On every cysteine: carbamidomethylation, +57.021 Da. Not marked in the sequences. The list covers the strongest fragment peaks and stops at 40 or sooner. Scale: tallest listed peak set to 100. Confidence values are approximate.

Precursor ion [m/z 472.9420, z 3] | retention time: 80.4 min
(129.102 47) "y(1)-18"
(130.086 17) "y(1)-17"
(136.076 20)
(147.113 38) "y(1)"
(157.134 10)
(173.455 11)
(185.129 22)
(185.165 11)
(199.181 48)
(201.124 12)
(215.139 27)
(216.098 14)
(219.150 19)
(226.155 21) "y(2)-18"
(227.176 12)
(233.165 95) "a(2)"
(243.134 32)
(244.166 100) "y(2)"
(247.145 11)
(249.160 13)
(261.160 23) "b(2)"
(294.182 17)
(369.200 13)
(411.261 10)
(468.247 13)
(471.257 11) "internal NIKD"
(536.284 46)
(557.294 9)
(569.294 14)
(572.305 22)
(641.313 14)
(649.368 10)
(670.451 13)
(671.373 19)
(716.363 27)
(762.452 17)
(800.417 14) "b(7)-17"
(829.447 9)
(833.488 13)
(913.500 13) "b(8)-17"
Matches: {"FIIEVTNIKDPK": "90%"}
Mods: none
Calculated monoisotopic mass: 1415.8024 Da
Precursor mass error: +1.2 ppm
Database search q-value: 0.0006
Source protein: Lipoprotein (HMPREF0397_1998, D5RFL3)
Protein positions: 116-127
Measured neutral mass: 1415.804 Da
Residues whose order the peaks leave open: F1-I2, I3-D10

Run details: Taxon: Fusobacterium nucleatum subsp. nucleatum ATCC 23726. Sample conditions: strain: ATCC 23726; material: cells; genome: NZ_CP028109.1. Proteins were proteolysed with trypsin. Tandem mass spectra were obtained on Orbitrap Fusion by means of HCD fragmentation.